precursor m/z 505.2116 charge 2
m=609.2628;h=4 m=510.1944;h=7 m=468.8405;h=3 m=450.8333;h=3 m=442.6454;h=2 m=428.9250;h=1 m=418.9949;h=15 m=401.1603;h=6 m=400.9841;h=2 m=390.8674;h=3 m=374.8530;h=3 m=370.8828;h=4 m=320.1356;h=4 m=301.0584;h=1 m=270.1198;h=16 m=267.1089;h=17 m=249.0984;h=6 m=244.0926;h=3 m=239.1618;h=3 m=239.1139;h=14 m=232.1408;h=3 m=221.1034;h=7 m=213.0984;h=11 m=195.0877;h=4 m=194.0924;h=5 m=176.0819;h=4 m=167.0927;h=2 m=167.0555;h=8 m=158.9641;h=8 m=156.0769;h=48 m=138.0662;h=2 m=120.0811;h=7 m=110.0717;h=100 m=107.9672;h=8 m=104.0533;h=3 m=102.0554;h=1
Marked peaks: 156.0769 (y(1)); 213.0984 (y(2)); 270.1198 (y(3)); 401.1603 (y(4)); 267.1089 (b(2)); 510.1944 (b(5)); 609.2628 (b(6)); 138.0662 (y(1)-H2O); 195.0877 (y(2)-H2O); 249.0984 (b(2)-H2O); 320.1356 (b(3)-H2O); 239.1139 (a(2)); 244.0926 (internal AGD); 102.0554 (imm E); 104.0533 (imm M); 110.0717 (imm H)
Possible peptides:
* HEAGDVMGGH [almost certain]
PTMs: none
Protein: Cathepsin B (Ctsb, P00787)
Species: Rattus norvegicus
Observed mass: 1008.409 Da
Peptide ends: one end was not made by the enzyme
Order not fixed by the main ion series: H1-E2, A3-D5

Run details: The sample was prepared from Rattus norvegicus. Sample conditions: method: nanoLC-MS/MS, data-dependent acquisition, label-free. Digestion enzyme: trypsin.